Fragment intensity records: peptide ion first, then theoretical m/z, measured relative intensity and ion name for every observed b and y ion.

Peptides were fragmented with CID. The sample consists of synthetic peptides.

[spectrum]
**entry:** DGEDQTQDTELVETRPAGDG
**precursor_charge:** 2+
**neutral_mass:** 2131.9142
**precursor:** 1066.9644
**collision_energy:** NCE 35
peak	Product m/z	Relative intensity	Ion
1	416.18	0.07	y5
2	417.13	0.01	b4
3	545.18	0.02	b5
4	572.28	0.11	y6
5	572.29	0.11	y11^2
6	646.23	0.02	b6
7	673.33	0.20	y7
8	680.32	0.02	y13^2
9	744.35	0.01	y14^2
10	774.29	0.04	b7
11	802.37	1.00	y8
12	858.91	0.03	y16^2
13	859.38	0.03	b15^2
14	889.32	0.04	b8
15	901.44	0.25	y9
16	907.91	0.02	b16^2
17	916.42	0.03	y17^2
18	943.42	0.05	b17^2
19	971.93	0.05	b18^2
20	980.94	0.02	y18^2
21	990.36	0.06	b9
22	1009.45	0.02	y19^2
23	1014.52	0.18	y10
24	1029.45	0.07	b19^2
25	1119.41	0.08	b10
26	1143.56	0.08	y11
27	1232.49	0.15	b11
28	1244.61	0.09	y12
29	1331.56	0.43	b12
30	1359.64	0.12	y13
31	1460.60	0.10	b13
32	1487.70	0.06	y14
33	1561.65	0.04	b14
34	1588.74	0.06	y15
35	1716.80	0.01	y16
36	1717.75	0.13	b15
37	1960.87	0.01	y18

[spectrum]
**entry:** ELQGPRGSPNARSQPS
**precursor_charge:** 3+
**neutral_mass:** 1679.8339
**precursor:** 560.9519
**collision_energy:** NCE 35
peak	Product m/z	Relative intensity	Ion
1	203.10	0.41	y2
2	243.13	0.05	b2
3	323.17	0.01	y6^2
4	331.16	0.01	y3
5	341.19	0.01	b6^2
6	371.19	0.05	b3
7	380.19	0.01	y7^2
8	413.21	0.04	b8^2
9	418.19	0.02	y4
10	428.72	0.52	y8^2
11	461.74	0.02	b9^2
12	472.23	0.04	y9^2
13	500.74	0.03	y10^2
14	518.76	0.02	b10^2
15	525.27	0.02	b5
16	554.28	0.01	b11^2
17	574.29	0.05	y5
18	578.79	0.01	y11^2
19	627.32	0.23	y12^2
20	632.33	0.05	b12^2
21	645.33	0.07	y6
22	655.83	0.74	y13^2
23	675.85	0.02	b13^2
24	681.37	0.01	b6
25	719.86	0.45	y14^2
26	738.39	0.01	b7
27	739.88	1.00	b14^2
28	759.37	0.05	y7
29	776.40	0.01	y15^2
30	788.40	0.02	b15^2
31	825.42	0.05	b8
32	856.43	0.20	y8
33	943.46	0.01	y9
34	1000.48	0.01	y10
35	1036.52	0.01	b10

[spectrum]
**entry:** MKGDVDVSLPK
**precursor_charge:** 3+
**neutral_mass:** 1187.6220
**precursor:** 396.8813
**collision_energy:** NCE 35
peak	Product m/z	Relative intensity	Ion
1	147.11	0.02	y1
2	159.09	0.01	b3^2
3	179.13	0.01	y3^2
4	216.60	0.02	b4^2
5	222.64	0.07	y4^2
6	244.17	0.17	y2
7	260.14	0.02	b2
8	266.13	0.06	b5^2
9	272.18	0.24	y5^2
10	323.65	0.32	b6^2
11	329.69	0.12	y6^2
12	357.25	0.21	y3
13	373.18	0.42	b7^2
14	379.23	0.09	y7^2
15	416.70	0.08	b8^2
16	432.19	0.06	b4
17	444.28	1.00	y4
18	465.25	0.03	y9^2
19	473.24	0.04	b9^2
20	521.77	0.01	b10^2
21	529.30	0.21	y10^2
22	531.26	0.12	b5
23	543.35	0.25	y5
24	646.29	0.40	b6
25	658.38	0.08	y6
26	745.35	0.05	b7
27	757.45	0.01	y7
28	832.39	0.01	b8
29	929.49	0.01	y9
30	945.47	0.01	b9

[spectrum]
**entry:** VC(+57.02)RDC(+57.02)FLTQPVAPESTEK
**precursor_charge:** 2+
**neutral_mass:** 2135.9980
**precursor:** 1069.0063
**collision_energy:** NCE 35
peak	Product m/z	Relative intensity	Ion
1	377.20	0.02	y3
2	416.21	0.02	b3
3	464.24	0.14	y4
4	479.25	0.01	y9^2
5	531.23	0.09	b4
6	543.28	0.01	y10^2
7	590.77	0.01	b9^2
8	593.28	0.02	y5
9	639.29	0.01	b10^2
10	650.34	0.01	y12^2
11	688.83	0.01	b11^2
12	690.33	0.76	y6
13	691.27	0.26	b5
14	723.88	0.01	y13^2
15	724.34	0.01	b12^2
16	761.37	0.41	y7
17	772.87	0.01	b13^2
18	803.89	0.01	y14^2
19	837.39	0.01	b14^2
20	838.33	0.07	b6
21	860.44	0.03	y8
22	861.41	0.01	y15^2
23	880.91	0.01	b15^2
24	939.46	0.13	y16^2
25	951.42	0.18	b7
26	957.49	0.99	y9
27	1052.47	0.16	b8
28	1085.55	0.02	y10
29	1180.52	1.00	b9
30	1186.59	0.13	y11
31	1277.58	0.03	b10
32	1299.68	0.05	y12
33	1376.64	0.42	b11
34	1447.68	0.91	b12
35	1544.73	0.01	b13
36	1606.78	0.07	y14
37	1673.78	0.10	b14
38	1721.81	0.01	y15
39	1760.81	0.02	b15
40	1861.86	0.02	b16
41	1877.91	0.01	y16
42	1990.90	0.01	b17

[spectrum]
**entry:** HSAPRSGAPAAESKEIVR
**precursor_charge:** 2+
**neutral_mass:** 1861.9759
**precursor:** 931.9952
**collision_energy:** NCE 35
peak	Product m/z	Relative intensity	Ion
1	274.19	0.01	y2
2	296.14	0.04	b3
3	387.27	0.28	y3
4	393.19	0.01	b4
5	431.22	0.01	b9^2
6	466.74	0.02	b10^2
7	502.26	0.02	b11^2
8	516.31	0.07	y4
9	549.29	0.13	b5
10	550.31	0.04	y10^2
11	566.78	0.07	b12^2
12	610.29	0.06	b13^2
13	614.34	0.01	y12^2
14	636.32	0.06	b6
15	644.41	0.08	y5
16	674.34	0.09	b14^2
17	693.34	0.06	b7
18	731.44	1.00	y6
19	738.86	0.23	b15^2
20	764.38	0.23	b8
21	784.43	0.69	y15^2
22	795.41	0.21	b16^2
23	819.95	0.43	y16^2
24	844.94	0.36	b17^2
25	860.48	0.10	y7
26	861.43	0.05	b9
27	863.47	0.22	y17^2
28	931.52	0.01	y8
29	932.47	0.02	b10
30	1002.56	0.05	y9
31	1003.51	0.14	b11
32	1099.61	0.69	y10
33	1132.55	0.93	b12
34	1170.65	0.12	y11
35	1219.58	0.05	b13
36	1227.67	0.34	y12
37	1314.70	0.61	y13
38	1347.68	0.20	b14
39	1470.80	0.01	y14
40	1476.72	0.28	b15
41	1567.86	0.01	y15
42	1589.80	0.04	b16
43	1638.89	0.01	y16
44	1688.87	0.36	b17
45	1725.92	0.01	y17

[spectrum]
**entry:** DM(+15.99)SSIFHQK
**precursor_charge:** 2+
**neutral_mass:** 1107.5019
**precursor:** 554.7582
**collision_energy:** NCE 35
peak	Product m/z	Relative intensity	Ion
1	263.07	0.30	b2
2	275.17	0.25	y2
3	280.15	0.01	y4^2
4	336.70	0.01	y5^2
5	350.10	0.10	b3
6	380.21	0.04	y6^2
7	412.23	0.35	y3
8	417.68	0.01	b7^2
9	423.73	0.14	y7^2
10	437.13	0.05	b4
11	481.71	0.04	b8^2
12	497.24	1.00	y8^2
13	559.30	0.10	y4
14	672.38	0.26	y5
15	697.29	0.04	b6
16	759.41	0.37	y6
17	834.35	0.31	b7
18	846.45	0.84	y7
19	962.40	0.13	b8
20	993.48	0.01	y8

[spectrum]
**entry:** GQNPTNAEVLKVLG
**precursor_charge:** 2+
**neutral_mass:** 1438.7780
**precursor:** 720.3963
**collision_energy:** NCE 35
peak	Product m/z	Relative intensity	Ion
1	288.19	0.02	y3
2	300.13	0.03	b3
3	379.24	0.01	y7^2
4	397.18	0.01	b4
5	416.29	0.09	y4
6	471.78	0.01	y9^2
7	498.23	0.03	b5
8	522.31	0.01	y10^2
9	529.37	0.06	y5
10	570.83	0.04	y11^2
11	576.80	0.03	b11^2
12	612.27	0.14	b6
13	626.34	0.38	b12^2
14	627.86	0.18	y12^2
15	628.44	0.11	y6
16	682.88	1.00	b13^2
17	683.31	1.00	b7
18	691.89	0.04	y13^2
19	757.48	0.04	y7
20	812.35	0.03	b8
21	828.52	0.04	y8
22	911.42	0.07	b9
23	942.56	0.02	y9
24	1024.51	0.16	b10
25	1043.61	0.01	y10
26	1140.66	0.15	y11
27	1152.60	0.08	b11
28	1251.67	0.07	b12
29	1254.71	0.05	y12

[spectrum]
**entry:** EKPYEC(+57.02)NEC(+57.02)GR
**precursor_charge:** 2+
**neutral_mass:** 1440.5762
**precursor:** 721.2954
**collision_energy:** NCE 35
peak	Product m/z	Relative intensity	Ion
1	232.14	0.01	y2
2	258.14	0.01	b2
3	318.13	0.01	y5^2
4	324.16	0.01	b5^2
5	355.20	0.01	b3
6	392.17	0.04	y3
7	398.15	0.01	y6^2
8	404.17	0.01	b6^2
9	462.67	0.01	y7^2
10	518.26	0.01	b4
11	521.21	0.02	y4
12	544.20	0.01	y8^2
13	592.73	1.00	y9^2
14	634.24	0.01	b10^2
15	635.26	0.05	y5
16	647.30	0.04	b5
17	656.77	0.12	y10^2
18	795.29	0.14	y6
19	807.33	0.01	b6
20	921.38	0.01	b7
21	924.33	0.14	y7
22	1050.42	0.02	b8
23	1087.39	0.04	y8
24	1184.45	0.67	y9
25	1210.45	0.01	b9
26	1267.47	0.01	b10
27	1312.54	0.01	y10

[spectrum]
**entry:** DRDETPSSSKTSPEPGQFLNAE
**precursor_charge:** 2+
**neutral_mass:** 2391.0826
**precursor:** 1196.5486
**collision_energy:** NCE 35
peak	Product m/z	Relative intensity	Ion
1	387.16	0.07	b3
2	446.22	0.03	y4
3	516.20	0.10	b4
4	593.29	0.02	y5
5	617.25	0.23	b5
6	646.29	0.01	b12^2
7	709.35	0.01	y13^2
8	714.31	0.01	b6
9	721.35	0.01	y6
10	759.34	0.01	b14^2
11	778.37	0.01	y7
12	796.38	0.01	y15^2
13	801.34	0.08	b7
14	807.87	0.01	b15^2
15	836.38	0.01	b16^2
16	875.43	0.93	y8
17	888.37	0.10	b8
18	888.43	0.10	y17^2
19	900.41	0.04	b17^2
20	973.94	0.07	b18^2
21	975.40	0.11	b9
22	1003.47	0.02	y19^2
23	1004.47	0.03	y9
24	1030.48	0.13	b19^2
25	1087.50	0.28	b20^2
26	1101.52	0.49	y10
27	1103.50	0.41	b10
28	1123.02	0.27	b21^2
29	1139.04	1.00	y21^2
30	1188.55	0.03	y11
31	1204.54	0.02	b11
32	1289.60	0.10	y12
33	1291.58	0.25	b12
34	1388.63	0.03	b13
35	1417.70	0.10	y13
36	1504.73	0.08	y14
37	1517.67	0.96	b14
38	1591.76	0.04	y15
39	1614.72	0.02	b15
40	1671.75	0.04	b16
41	1678.79	0.01	y16
42	1775.84	0.22	y17
43	1799.80	0.05	b17
44	1876.89	0.07	y18
45	1946.87	0.01	b18

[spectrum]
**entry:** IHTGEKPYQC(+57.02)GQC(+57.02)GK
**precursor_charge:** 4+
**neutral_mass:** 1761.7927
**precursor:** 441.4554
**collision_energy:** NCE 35
peak	Product m/z	Relative intensity	Ion
1	147.11	0.05	y1
2	182.59	0.03	y3^2
3	204.13	0.06	y2
4	205.11	0.01	b4^2
5	246.62	0.04	y4^2
6	251.15	0.09	b2
7	255.14	0.02	b7^3
8	269.63	0.04	b5^2
9	275.13	0.08	y5^2
10	309.50	0.02	b8^3
11	333.68	0.07	b6^2
12	352.18	1.00	b9^3
13	352.20	1.00	b3
14	355.14	0.29	y6^2
15	364.16	0.89	y3
16	382.21	0.05	b7^2
17	405.53	0.73	b10^3
18	409.19	0.19	y10^3
19	409.22	0.19	b4
20	424.53	0.29	b11^3
21	452.20	0.03	y11^3
22	463.74	0.26	b8^2
23	467.22	0.24	b12^3
24	492.22	0.51	y4
25	504.89	0.10	y13^3
26	520.56	0.13	b13^3
27	527.77	0.72	b9^2
28	538.26	0.09	b5
29	549.23	0.85	y9^2
30	549.24	0.85	y5
31	550.58	0.26	y14^3
32	607.78	0.23	b10^2
33	613.28	0.02	y10^2
34	636.30	0.37	b11^2
35	666.36	0.58	b6
36	677.80	0.02	y11^2
37	700.32	0.05	b12^2
38	706.31	0.01	y12^2
39	709.28	0.42	y6
40	780.34	0.01	b13^2

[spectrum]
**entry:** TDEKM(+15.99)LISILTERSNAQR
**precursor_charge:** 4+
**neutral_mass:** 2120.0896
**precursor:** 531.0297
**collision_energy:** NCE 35
peak	Product m/z	Relative intensity	Ion
1	175.12	0.04	y1
2	217.08	0.03	b2
3	287.48	0.01	y7^3
4	288.15	0.01	y5^2
5	303.18	0.01	y2
6	311.13	0.01	b5^2
7	321.17	0.01	y8^3
8	346.12	0.02	b3
9	358.86	0.07	y9^3
10	366.20	0.04	y6^2
11	367.67	0.08	b6^2
12	374.21	0.02	y3
13	396.55	0.06	y10^3
14	424.22	0.34	b7^2
15	425.57	0.12	y11^3
16	430.72	0.24	y7^2
17	467.73	0.15	b8^2
18	474.22	0.06	b4
19	481.24	0.83	y8^2
20	488.26	0.10	y4
21	524.27	0.08	b9^2
22	537.79	0.49	y9^2
23	545.29	0.02	b14^3
24	549.97	0.04	y14^3
25	575.29	0.05	y5
26	580.82	0.37	b10^2
27	583.30	0.03	b15^3
28	592.66	0.03	y15^3
29	594.33	0.26	y10^2
30	621.25	0.04	b5
31	631.34	0.07	b11^2
32	635.68	0.13	y16^3
33	637.84	1.00	y11^2
34	694.39	0.06	y12^2
35	695.86	0.04	b12^2
36	731.39	0.03	y6
37	734.34	0.23	b6
38	817.43	0.01	b14^2
39	824.45	0.01	y14^2
40	847.42	0.13	b7
41	860.43	0.01	y7
42	874.45	0.01	b15^2
43	888.49	0.01	y15^2
44	934.46	0.05	b8
45	961.48	0.01	y8
46	974.00	0.01	b17^2
47	1047.54	0.04	b9

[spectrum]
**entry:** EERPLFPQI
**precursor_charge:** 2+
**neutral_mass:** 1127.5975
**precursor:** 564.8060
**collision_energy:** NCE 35
peak	Product m/z	Relative intensity	Ion
1	256.63	0.01	b4^2
2	259.09	0.01	b2
3	260.16	0.02	y2
4	313.17	0.01	b5^2
5	357.21	1.00	y3
6	386.70	0.01	b6^2
7	415.19	0.11	b3
8	435.23	0.04	b7^2
9	435.76	0.03	y7^2
10	499.26	0.40	b8^2
11	500.28	0.12	y8^2
12	504.28	0.13	y4
13	512.25	0.01	b4
14	617.37	0.01	y5
15	625.33	0.10	b5
16	714.42	0.06	y6
17	772.40	0.77	b6
18	869.45	0.03	b7
19	870.52	0.03	y7
20	997.51	0.04	b8
21	999.56	0.01	y8

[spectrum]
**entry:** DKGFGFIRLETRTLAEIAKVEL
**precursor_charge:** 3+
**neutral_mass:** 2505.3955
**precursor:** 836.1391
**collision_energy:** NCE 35
peak	Product m/z	Relative intensity	Ion
1	244.13	0.01	b2
2	253.12	0.01	b5^2
3	261.14	0.01	y2
4	280.18	0.01	y5^2
5	301.15	0.01	b3
6	360.21	0.02	y3
7	383.20	0.01	b7^2
8	401.24	0.01	y7^2
9	448.22	0.01	b4
10	461.25	0.01	b8^2
11	488.31	0.03	y4
12	493.30	0.01	y9^2
13	505.24	0.01	b5
14	559.34	0.04	y5
15	582.31	0.01	b10^2
16	652.31	0.01	b6
17	710.89	0.07	b12^2
18	736.92	0.02	y13^2
19	761.41	0.09	b13^2
20	765.39	0.01	b7
21	801.47	0.03	y7
22	817.95	0.17	b14^2
23	853.47	0.04	b15^2
24	871.51	0.02	y15^2
25	872.51	0.01	y8
26	917.99	0.32	b16^2
27	921.49	0.02	b8
28	928.05	0.02	y16^2
29	974.54	0.36	b17^2
30	985.59	0.03	y9
31	1001.59	0.11	y17^2
32	1010.05	1.00	b18^2
33	1030.10	0.05	y18^2
34	1034.58	0.01	b9
35	1074.10	0.99	b19^2
36	1086.64	0.01	y10
37	1103.63	0.02	y19^2
38	1123.64	0.28	b20^2
39	1132.14	0.06	y20^2
40	1163.62	0.18	b10
41	1188.16	0.03	b21^2
42	1196.19	0.01	y21^2
43	1242.74	0.01	y11
44	1264.67	0.01	b11
45	1343.79	0.01	y12
46	1420.77	0.01	b12
47	1585.92	0.01	y14